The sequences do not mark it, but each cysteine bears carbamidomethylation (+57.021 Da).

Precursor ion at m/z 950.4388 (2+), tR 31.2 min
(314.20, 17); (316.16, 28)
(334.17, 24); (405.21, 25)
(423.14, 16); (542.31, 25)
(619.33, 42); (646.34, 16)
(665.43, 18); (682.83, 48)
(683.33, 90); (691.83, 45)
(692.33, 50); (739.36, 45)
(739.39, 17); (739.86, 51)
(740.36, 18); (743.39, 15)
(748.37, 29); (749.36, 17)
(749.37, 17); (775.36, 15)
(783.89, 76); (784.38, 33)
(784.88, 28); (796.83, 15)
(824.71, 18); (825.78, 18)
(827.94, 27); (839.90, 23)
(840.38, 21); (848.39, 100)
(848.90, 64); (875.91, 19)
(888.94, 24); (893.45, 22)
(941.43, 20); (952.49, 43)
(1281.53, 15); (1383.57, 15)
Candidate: ADELINSGHSDAATIAEW
Probability: 0.99
Runners-up: n/a
Modifications: none
Calculated mass: 1898.8646 Da
Intensity explained: 36%
Bonds covered: 7 of 17
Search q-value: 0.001
Source protein: Spectrin beta chain, non-erythrocytic 1 (SPTBN1, Q01082)
Organism: Homo sapiens
Assigned peaks: 848.39 b_17++ or y_16-H2O++ | 783.89 b_16++ or y_15-H2O++ | 691.83 b_14++ | 619.33 y_5 | 748.37 b_15++ | 316.16 b_3 | 405.21 y_3 | 542.31 b_5 | 334.17 y_2 | 941.43 precursor-H2O++ | 743.39 b_7 | 1281.53 b_13

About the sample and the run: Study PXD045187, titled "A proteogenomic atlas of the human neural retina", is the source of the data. Species sampled: Homo sapiens. Recorded for this sample: material: neural retina; clinical group: healthy (no visual impairment). Digested with chymotrypsin. Note that the instrument was timsTOF Pro 2. MS2 resolution: low (0.5 m/z tolerance).